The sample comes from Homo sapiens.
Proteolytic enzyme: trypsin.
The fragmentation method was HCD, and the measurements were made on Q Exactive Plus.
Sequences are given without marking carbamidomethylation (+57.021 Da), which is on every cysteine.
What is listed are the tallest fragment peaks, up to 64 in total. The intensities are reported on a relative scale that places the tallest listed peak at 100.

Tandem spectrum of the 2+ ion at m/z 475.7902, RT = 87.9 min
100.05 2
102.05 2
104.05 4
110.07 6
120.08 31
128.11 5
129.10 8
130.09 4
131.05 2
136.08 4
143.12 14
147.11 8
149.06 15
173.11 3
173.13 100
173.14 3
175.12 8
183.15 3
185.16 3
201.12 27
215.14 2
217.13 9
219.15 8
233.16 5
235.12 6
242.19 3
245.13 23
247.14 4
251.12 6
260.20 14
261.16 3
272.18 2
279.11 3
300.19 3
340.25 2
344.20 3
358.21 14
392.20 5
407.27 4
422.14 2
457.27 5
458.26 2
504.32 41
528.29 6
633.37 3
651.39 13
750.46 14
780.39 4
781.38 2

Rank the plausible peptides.
SLVFPFLK (secure, 99%)

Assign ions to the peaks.
- 120.08: Imm-F
- 129.10: y1-H2O
- 130.09: y1-NH3
- 147.11: y1
- 173.13: a2
- 201.12: b2
- 217.13: int. FP-CO
- 219.15: int. VF-CO
- 233.16: int. FL-CO
- 242.19: y2-H2O
- 245.13: int. FP
- 247.14: int. VF
- 260.20: y2
- 261.16: int. FL
- 300.19: b3
- 344.20: int. VFP
- 358.21: int. PFL
- 392.20: int. FPF
- 407.27: y3
- 504.32: y4
- 651.39: y5
- 750.46: y6

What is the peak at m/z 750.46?
Assignment for m/z 750.46: y6, i.e. the last 6 residues (VFPFLK), charge 1+.

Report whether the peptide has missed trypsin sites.
It has none.